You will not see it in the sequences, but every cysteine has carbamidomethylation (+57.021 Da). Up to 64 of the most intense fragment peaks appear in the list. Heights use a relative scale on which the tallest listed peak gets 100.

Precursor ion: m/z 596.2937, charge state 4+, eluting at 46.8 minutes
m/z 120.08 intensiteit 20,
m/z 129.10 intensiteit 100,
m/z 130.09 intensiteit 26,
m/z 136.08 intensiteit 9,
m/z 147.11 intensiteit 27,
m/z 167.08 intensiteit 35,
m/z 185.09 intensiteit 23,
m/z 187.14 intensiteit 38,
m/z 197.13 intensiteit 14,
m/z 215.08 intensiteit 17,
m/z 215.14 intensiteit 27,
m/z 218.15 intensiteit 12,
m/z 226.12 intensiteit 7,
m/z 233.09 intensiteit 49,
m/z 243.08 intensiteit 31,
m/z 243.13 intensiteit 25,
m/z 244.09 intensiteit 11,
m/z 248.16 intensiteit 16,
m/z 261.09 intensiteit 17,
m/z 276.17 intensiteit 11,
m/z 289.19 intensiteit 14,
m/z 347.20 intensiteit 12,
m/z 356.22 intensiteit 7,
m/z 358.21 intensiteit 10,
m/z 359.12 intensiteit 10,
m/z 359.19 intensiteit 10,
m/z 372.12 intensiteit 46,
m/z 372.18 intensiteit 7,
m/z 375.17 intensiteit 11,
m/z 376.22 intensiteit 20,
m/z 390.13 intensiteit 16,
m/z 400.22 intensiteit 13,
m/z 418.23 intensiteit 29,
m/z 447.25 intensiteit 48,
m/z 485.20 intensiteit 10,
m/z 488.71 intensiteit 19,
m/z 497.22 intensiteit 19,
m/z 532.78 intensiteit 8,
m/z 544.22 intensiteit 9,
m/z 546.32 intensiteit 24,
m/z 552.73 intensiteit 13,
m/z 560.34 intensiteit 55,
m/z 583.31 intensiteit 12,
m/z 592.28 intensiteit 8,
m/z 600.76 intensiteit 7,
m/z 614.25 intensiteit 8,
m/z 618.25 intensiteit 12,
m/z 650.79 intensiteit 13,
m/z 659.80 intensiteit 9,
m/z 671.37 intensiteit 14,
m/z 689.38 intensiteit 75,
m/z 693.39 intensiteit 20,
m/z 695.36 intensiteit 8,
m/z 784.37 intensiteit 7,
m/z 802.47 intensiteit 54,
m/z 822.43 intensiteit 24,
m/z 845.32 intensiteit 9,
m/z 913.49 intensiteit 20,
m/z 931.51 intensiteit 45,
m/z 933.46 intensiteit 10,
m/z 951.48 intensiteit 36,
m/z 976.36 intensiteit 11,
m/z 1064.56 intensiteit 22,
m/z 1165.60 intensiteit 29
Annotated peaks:
y1	147.11
y2	218.15
y3	289.19
y4	418.23
y5	546.32
y6	693.39
y6++	347.20
y7	822.43
y8	951.48
y9	1064.56
y9++	532.78
y10	1165.60
y10++	583.31
b3	375.17
b5	618.25
b8++	488.71
b9++	552.73
b11++	659.80
y1-H2O	129.10
y1-NH3	130.09
y4-H2O	400.22
y8-H2O	933.46
y12-NH3++	695.36
b9-NH3++	544.22
b10-NH3++	600.76
b11-H2O++	650.79
int DQD	359.12
int LEE	372.18
F immonium	120.08
Proposed sequence: KMDQDKDDQITLEEFKEAAK
Estimated confidence: high
Modified residues: none
Elemental formula: C101H164N26O38S
Precursor error: +1.5 ppm
Explained intensity: 40%
Bond coverage: 14 of 19
Taxon: Homo sapiens
Observed mass: 2381.146 Da
Residues the ladder does not order: K1-D3, Q4-D5, K6-D8

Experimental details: Sample: Homo sapiens. Sample conditions: clinical group: histologically normal; time: adult; material: spinal cord; extract: basic reversed-phase peptide fractionation; method: basic reversed-phase fractionation, LTQ Orbitrap Elite; fraction: 21. Proteolysis was carried out with trypsin. Fragmentation was carried out by HCD.